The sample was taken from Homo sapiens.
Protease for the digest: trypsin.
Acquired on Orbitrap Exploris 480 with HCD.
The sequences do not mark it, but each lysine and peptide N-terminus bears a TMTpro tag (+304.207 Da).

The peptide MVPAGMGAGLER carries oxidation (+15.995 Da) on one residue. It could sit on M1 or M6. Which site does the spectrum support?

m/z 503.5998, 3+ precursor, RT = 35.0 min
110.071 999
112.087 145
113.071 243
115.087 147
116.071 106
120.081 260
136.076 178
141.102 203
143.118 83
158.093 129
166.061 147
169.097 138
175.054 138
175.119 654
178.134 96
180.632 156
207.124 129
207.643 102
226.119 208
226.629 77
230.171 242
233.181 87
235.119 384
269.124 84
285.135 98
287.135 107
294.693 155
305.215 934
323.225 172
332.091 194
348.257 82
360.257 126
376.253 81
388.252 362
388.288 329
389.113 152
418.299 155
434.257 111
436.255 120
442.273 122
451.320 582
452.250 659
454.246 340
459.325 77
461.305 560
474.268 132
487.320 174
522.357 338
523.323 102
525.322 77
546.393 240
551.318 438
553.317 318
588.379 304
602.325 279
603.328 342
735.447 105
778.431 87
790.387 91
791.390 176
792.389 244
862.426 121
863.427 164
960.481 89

The modification resides on M1; written in full, M[+15.9949]VPAGMGAGLER. Compatible with b1 at 452.250, b2 at 551.318 and y8 at 790.387: M1. Not compatible: M6.

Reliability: 0.99
Ions assigned:
imm(R-NH3)	112.087
y1-NH3	158.093
y1	175.119
y2-NH3	287.135
cleaved tag	305.215
b1	452.250
y4	474.268
b2-CH4SO	487.320
a2	523.323
b2	551.318
y6	602.325
y8	790.387